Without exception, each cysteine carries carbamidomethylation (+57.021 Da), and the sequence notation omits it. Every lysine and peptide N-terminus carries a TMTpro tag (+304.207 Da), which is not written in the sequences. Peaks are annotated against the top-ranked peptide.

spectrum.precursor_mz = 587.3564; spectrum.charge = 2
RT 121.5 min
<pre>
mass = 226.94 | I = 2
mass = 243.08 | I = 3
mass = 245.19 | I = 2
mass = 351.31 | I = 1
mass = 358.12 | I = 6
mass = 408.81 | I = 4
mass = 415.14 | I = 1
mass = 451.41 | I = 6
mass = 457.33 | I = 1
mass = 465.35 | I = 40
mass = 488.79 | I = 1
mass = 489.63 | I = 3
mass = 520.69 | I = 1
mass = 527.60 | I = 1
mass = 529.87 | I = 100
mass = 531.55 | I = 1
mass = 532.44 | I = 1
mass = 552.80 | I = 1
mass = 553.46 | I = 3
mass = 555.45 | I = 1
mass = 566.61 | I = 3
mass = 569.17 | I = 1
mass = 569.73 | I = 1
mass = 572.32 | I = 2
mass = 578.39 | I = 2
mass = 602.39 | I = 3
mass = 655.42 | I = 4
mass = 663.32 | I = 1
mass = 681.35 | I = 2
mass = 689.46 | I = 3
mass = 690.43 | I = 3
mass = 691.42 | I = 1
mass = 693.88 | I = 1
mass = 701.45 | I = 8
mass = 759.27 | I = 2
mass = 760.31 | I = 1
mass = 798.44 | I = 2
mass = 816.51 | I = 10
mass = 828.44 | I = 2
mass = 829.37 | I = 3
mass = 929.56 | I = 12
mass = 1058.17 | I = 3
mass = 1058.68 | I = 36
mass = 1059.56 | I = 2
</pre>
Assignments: 358.12: y3 +LEP; 602.39: b3 +AIL; 701.45: b4 +V; 816.51: b5 +D; 929.56: b6 +L; 1058.68: b7 +E; 1059.56: b7 M+1
Rank 1: AILVDLEP
Certainty: 99%
PTMs: only the fixed ones | Theoretical neutral mass: 1172.6977 Da | Precursor error: +0.4 ppm | Intensity explained: 26% | Backbone bonds with an ion: 5 of 7 | Measured neutral mass: 1172.698 Da | Peptide ends: one end was not made by the enzyme | Residues whose order the peaks leave open: A1-L3

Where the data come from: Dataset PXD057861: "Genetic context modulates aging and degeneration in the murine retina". organism=Mus musculus. Conditions of this sample: material: retina; mixed conditions: nine mouse strains at 4, 12 and 18 months, both sexes, plus pooled carrier channel. The proteins were cleaved with trypsin. Note that the data were acquired on Orbitrap Eclipse with CID fragmentation. Fragment m/z values are accurate only to about 0.5.